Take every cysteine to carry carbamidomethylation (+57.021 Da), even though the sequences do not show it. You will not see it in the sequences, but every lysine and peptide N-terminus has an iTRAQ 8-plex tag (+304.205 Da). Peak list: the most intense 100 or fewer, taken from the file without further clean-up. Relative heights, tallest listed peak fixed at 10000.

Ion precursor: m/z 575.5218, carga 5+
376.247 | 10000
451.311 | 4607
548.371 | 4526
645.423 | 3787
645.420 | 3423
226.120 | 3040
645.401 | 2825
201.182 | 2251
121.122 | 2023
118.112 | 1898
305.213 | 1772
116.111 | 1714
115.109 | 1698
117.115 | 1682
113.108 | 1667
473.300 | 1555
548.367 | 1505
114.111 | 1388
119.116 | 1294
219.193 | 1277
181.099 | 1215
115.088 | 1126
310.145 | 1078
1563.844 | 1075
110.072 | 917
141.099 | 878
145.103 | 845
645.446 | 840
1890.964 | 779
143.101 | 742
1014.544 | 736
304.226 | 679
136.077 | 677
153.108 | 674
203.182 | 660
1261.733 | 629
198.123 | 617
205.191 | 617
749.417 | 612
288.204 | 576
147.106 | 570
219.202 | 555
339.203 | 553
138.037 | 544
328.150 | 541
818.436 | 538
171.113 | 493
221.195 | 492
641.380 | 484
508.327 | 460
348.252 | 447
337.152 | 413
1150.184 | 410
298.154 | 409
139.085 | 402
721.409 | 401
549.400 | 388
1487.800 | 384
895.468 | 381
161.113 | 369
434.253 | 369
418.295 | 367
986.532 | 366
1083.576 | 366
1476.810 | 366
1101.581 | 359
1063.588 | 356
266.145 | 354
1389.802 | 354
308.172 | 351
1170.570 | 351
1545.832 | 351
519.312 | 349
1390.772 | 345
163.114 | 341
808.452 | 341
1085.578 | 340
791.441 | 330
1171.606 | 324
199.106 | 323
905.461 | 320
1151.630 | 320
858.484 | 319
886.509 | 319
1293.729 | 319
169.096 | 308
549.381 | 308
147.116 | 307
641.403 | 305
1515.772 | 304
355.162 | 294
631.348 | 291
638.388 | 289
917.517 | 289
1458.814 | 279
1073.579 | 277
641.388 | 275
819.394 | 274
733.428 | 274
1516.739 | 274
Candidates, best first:
1. APPAPARPAGAQSSPTEPQLPPK (99%)
Formula: C114[13C]14H209N35[15N]2O37 | Mass error: -10.2 ppm | Backbone bonds with an ion: 11 of 22 | Precursor neutral mass: 2872.573 Da
Peak annotations: reporter ion at 113.108, reporter ion at 114.111, reporter ion at 115.109, reporter ion at 116.111, reporter ion at 117.115, reporter ion at 118.112, reporter ion at 119.116, reporter ion at 121.122, whole tag at 305.213, int PTE at 328.150, int PQL at 339.203, a1 at 348.252, b1 at 376.247, y1 at 451.311, b2 at 473.300, y2 at 548.371, b4 at 641.388, y3 at 645.423, b11 at 1261.733, y9-NH3 at 1293.729, b12 at 1389.802, b13-H2O at 1458.814, b13 at 1476.810, b14-H2O at 1545.832, b14 at 1563.844, b17 at 1890.964

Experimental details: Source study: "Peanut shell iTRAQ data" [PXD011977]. Taxonomy: Arachis hypogaea. Recorded for this sample: run type: fraction series; material: shell; extract: high-pH reversed-phase peptide fraction; itraq channels: mixed treatment conditions. Proteins were subjected to digestion with trypsin. Instrument = TripleTOF 5600.